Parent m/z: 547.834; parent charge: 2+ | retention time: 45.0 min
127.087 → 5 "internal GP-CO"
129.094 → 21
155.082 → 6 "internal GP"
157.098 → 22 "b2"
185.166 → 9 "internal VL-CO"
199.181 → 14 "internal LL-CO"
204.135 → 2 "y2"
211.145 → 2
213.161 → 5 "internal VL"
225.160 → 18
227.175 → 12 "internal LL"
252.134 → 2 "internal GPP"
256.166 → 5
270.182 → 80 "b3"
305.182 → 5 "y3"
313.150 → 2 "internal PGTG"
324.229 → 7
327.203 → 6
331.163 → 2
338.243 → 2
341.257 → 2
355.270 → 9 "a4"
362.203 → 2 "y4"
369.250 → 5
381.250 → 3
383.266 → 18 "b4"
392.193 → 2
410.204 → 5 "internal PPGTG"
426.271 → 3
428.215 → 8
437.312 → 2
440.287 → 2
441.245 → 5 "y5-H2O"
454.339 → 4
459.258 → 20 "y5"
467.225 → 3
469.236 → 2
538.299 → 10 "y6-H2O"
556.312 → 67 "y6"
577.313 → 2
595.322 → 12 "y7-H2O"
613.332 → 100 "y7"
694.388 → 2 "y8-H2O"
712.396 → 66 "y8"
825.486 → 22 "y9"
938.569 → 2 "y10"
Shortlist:
* GVLLVGPPGTGK (99%)
Mods: none | Chemical formula: C50H87N13O14 | Monoisotopic mass: 1093.6495 Da

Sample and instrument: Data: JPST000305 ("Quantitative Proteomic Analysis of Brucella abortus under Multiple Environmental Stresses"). Biological source: Brucella abortus. Experimental condition: strain: 104-M; material: cells. The protein sample was treated with trypsin for digestion. Which instrument? Q Exactive.